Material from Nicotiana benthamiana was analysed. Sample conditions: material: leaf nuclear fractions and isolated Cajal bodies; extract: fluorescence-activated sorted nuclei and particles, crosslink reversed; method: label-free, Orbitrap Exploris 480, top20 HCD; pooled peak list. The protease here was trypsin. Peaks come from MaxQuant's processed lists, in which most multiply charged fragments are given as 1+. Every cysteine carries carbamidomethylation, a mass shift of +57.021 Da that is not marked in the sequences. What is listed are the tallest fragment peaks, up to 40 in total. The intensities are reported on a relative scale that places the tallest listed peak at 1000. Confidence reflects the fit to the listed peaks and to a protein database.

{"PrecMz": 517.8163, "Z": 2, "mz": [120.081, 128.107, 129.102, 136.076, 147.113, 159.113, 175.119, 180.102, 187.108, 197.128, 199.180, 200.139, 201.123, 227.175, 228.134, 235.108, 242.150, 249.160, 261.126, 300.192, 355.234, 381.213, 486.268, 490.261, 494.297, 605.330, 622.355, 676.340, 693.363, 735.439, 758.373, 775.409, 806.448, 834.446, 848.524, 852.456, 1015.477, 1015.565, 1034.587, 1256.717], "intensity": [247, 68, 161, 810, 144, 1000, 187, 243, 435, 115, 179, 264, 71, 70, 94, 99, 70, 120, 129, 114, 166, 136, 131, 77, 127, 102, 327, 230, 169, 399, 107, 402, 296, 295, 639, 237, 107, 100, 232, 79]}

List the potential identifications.
1. SVLIQLYAK: 99%

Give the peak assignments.
129.102 = y1-H2O, 136.076 = imm. Y, 147.113 = y1, 159.113 = a2, 187.108 = b2, 199.180 = LI-CO internal, 200.139 = y2-H2O, 201.123 = y2-NH3, 227.175 = LI internal, 235.108 = YA internal, 242.150 = IQ internal, 300.192 = b3, 355.234 = LIQ internal, 381.213 = y3, 494.297 = y4, 605.330 = y5-NH3, 622.355 = y5, 735.439 = y6, 848.524 = y7

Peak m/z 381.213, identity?
m/z 381.213 is assigned as y3, that is, the last 3 residues (YAK), charge 1+.

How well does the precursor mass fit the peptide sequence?
Calculation gives m/z 517.8159, hence an error of +0.8 ppm.

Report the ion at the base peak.
m/z 159.113 corresponds to a2, i.e. the first 2 residues (SV), charge 1+, minus CO.